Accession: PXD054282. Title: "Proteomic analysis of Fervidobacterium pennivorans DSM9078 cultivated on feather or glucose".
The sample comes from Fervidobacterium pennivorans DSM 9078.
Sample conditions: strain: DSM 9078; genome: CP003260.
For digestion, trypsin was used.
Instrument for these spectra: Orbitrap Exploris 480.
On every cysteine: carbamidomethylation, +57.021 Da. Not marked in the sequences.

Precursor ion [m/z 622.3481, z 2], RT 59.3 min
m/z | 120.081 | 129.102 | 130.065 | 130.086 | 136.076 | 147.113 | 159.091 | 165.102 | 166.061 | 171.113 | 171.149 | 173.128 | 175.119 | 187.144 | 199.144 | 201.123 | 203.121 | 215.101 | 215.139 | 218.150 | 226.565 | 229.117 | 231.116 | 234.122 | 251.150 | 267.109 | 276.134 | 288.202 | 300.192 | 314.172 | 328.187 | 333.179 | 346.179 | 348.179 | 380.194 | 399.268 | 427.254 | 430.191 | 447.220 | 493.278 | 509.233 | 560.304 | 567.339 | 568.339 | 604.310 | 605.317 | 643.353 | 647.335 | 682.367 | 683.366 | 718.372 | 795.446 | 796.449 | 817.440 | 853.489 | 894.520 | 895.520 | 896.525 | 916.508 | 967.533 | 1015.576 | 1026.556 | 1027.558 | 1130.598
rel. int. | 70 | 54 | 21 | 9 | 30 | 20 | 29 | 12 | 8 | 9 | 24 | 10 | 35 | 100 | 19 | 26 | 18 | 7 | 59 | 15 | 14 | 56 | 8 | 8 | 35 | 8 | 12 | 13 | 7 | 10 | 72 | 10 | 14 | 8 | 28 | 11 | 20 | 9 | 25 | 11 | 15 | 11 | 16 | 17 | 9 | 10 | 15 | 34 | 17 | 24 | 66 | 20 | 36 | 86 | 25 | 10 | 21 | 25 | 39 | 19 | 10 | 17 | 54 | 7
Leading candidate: LDVVVASINDAK
ID confidence: near certain
Calculated monoisotopic mass: 1242.6820 Da
Precursor mass error: -0.3 ppm
Intensity explained: 38%
Protein match: Flagellar P-ring protein (flgI, H9UCC1)
Protein's organism: Fervidobacterium pennivorans
Observed mass: 1242.682 Da
Peak annotations:
129.102,y1-H2O
130.086,y1-NH3
147.113,y1
201.123,a2
218.150,y2
229.117,b2
300.192,a3
314.172,int DVV
328.187,b3
333.179,y3
427.254,b4
430.191,y4-NH3
447.220,y4
560.304,y5
647.335,y6
718.372,y7
817.440,y8
916.508,y9
1015.576,y10
1130.598,y11